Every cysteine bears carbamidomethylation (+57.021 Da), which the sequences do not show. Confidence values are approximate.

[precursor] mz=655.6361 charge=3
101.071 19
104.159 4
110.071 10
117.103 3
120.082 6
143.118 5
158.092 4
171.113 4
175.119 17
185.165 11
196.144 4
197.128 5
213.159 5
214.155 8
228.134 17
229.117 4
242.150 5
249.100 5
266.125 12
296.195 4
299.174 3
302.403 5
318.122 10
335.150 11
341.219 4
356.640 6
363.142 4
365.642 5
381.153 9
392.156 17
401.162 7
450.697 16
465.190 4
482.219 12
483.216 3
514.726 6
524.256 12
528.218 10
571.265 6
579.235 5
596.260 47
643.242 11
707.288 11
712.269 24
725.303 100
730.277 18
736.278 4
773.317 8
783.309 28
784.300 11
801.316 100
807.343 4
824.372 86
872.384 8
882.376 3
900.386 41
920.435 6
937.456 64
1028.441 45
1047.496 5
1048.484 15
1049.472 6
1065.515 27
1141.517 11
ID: HQDFN[+0.9840]SAVQLVENFCR
Reliability: 99%
Close rivals: none
Chemical formula: C84H125N25O28S; Theoretical neutral mass: 1963.8847 Da; From protein: Prothrombin (F2, P00734); Observed mass: 1963.886 Da; Residues the ladder does not order: H1-Q2
Ions assigned: {"175.12": "y1", "335.15": "y2", "482.22": "y3", "596.26": "y4", "725.30": "y5", "824.37": "y6", "937.46": "y7", "1065.52": "y8", "266.13": "b2", "381.15": "b3", "528.22": "b4", "643.24": "b5", "730.28": "b6", "365.64": "b6++", "801.32": "b7", "401.16": "b7++", "900.39": "b8", "450.70": "b8++", "1028.44": "b9", "514.73": "b9++", "1141.52": "b10", "571.27": "b10++", "158.09": "y1-NH3", "318.12": "y2-NH3", "465.19": "y3-NH3", "579.24": "y4-NH3", "707.29": "y5-H2O", "807.34": "y6-NH3", "920.44": "y7-NH3", "1047.50": "y8-H2O", "1048.48": "y8-NH3", "524.26": "y8-H2O++", "249.10": "b2-NH3", "363.14": "b3-H2O", "712.27": "b6-H2O", "356.64": "b6-H2O++", "783.31": "b7-H2O", "784.30": "b7-NH3", "392.16": "b7-H2O++", "882.38": "b8-H2O", "773.32": "a7", "872.38": "a8", "143.12": "internal AV-CO", "171.11": "internal AV", "185.17": "internal LV-CO", "213.16": "internal LV", "214.16": "internal QL-CO", "228.13": "internal VQ", "229.12": "internal VE", "242.15": "internal QL", "299.17": "internal AVQ", "341.22": "internal VQL", "101.07": "immonium Q", "110.07": "immonium H", "120.08": "immonium F"}

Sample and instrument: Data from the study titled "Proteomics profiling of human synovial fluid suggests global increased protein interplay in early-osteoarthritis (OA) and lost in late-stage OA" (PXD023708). The sample under study is from Homo sapiens. Sample conditions: material: synovial fluid; clinical group: knee osteoarthritis. Protease: trypsin. Fragmentation was carried out by HCD, with Q Exactive HF-X as the instrument.